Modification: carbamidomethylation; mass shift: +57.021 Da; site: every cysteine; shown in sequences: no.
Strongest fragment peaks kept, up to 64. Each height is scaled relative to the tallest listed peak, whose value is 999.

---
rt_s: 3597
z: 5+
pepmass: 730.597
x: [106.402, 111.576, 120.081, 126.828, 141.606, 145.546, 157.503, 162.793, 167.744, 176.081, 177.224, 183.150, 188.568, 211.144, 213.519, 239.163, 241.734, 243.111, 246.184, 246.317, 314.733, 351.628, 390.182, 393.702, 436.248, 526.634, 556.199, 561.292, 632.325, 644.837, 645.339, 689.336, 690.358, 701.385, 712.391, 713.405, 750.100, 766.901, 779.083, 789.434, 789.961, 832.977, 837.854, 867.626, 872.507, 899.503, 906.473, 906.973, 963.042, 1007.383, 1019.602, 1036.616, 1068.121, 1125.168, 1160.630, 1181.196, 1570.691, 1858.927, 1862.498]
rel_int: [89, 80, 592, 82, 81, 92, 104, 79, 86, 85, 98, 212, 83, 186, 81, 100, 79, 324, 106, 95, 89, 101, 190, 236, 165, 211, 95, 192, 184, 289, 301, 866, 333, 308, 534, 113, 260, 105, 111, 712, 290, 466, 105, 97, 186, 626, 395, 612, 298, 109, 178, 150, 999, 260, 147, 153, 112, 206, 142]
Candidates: {"AREFGAGPLFNQILPLLM(ox)SPTLEDQERHLLVK": "90%"}
Mods: oxidation on M18
Formula: C165H266N44O47S
Intensity explained: 46%
Source protein: Splicing factor 3B subunit 1 (SF3B1, O75533)
Precursor neutral mass: 3647.949 Da
Order not shown by the fragments: A1-G5, L9-Q12, P15-L17, M18-S19, P20-L30, V31-K32
Matched peaks:
m/z 689.336: b7
m/z 789.434: y13^2
m/z 906.973: y15^2 M+1
m/z 120.081: imm F
m/z 712.391: y18^3
m/z 906.473: y15^2
m/z 701.385: b13^2
m/z 645.339: b12^2 M+1
m/z 644.837: b12^2
m/z 750.100: y19^3
m/z 393.702: b8^2
m/z 526.634: y13^3
m/z 561.292: b5
m/z 390.182: int(FNQ)
m/z 632.325: b6
m/z 1181.196: y20^2
m/z 713.405: int(PLFNQI)
m/z 246.184: y2

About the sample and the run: The sample was obtained from Homo sapiens. Proteins were cut into peptides with trypsin. Fragmentation = HCD.